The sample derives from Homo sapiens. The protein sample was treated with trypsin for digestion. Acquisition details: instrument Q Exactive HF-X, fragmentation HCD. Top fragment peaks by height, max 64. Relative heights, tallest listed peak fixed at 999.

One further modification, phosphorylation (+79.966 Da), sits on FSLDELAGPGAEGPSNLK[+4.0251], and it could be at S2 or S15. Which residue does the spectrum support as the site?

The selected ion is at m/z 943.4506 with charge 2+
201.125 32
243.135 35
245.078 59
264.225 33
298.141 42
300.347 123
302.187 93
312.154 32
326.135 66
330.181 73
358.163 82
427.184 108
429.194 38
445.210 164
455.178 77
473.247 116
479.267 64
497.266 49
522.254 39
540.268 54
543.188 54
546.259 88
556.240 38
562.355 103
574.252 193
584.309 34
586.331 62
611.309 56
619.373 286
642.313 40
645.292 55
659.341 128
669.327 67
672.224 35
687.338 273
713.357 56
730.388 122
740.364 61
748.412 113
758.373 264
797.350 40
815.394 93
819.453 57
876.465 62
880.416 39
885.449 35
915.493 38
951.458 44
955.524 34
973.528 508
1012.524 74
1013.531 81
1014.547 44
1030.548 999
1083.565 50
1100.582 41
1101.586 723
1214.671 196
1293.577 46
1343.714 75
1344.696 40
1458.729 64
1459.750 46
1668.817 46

Site assignment: S2 (FS[+79.9663]LDELAGPGAEGPSNLK[+4.0251]). The site that agrees with y10+ at 973.528, y11+ at 1030.548 and y12+ at 1101.586 is S2 and not S15.

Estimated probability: 99%
Annotated peaks:
1030.548 y11+
1101.586 y12+
973.528 y10+
619.373 y6+
687.338 b6-H3PO4+
758.373 b7-H3PO4+
1214.671 y13+
574.252 b5-H3PO4+
445.210 b4-H3PO4+
748.412 y7+
562.355 y5+
815.394 b8-H3PO4+
358.163 internal LDE
1013.531 y11-NH3+
1343.714 y14+
330.181 b3-H3PO4+
1458.729 y15+
876.465 y9+
245.078 internal DE
819.453 y8+
543.188 b4+
1083.565 y12-H2O+
243.135 internal EL
672.224 b5+
955.524 y10-H2O+
264.225 y2+